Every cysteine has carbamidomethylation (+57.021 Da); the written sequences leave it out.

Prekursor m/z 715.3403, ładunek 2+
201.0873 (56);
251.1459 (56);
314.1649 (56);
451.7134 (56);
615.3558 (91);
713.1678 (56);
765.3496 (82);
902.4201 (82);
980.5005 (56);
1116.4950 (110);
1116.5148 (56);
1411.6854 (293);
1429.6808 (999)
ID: EALVDHGEEFAGR
Est. probability: 90%
Next best: -
Molecular formula: C61H92N18O22; Theoretical neutral mass: 1428.6634 Da; Precursor error: +1.9 ppm; Backbone bonds with an ion: 4 of 12; Measured neutral mass: 1428.666 Da; Stretches of unproven order: E1-A2, V4-D5, G7-R13
Assignments: y7 765.3496, y8 902.4201, y8^2 451.7134, y10 1116.5148, b2 201.0873, b3 314.1649, parent 1429.6808

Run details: The sample derives from Mus musculus. The study asks how dysbiosis (altered gut flora, for example after antibiotic treatment) changes protein levels in mouse liver and kidney, focusing on drug-metabolizing enzymes and transporters relevant to pharmacokinetics. Recorded for this sample: material: liver. Protease: trypsin. The experiment used TripleTOF 5600 as its mass spectrometer.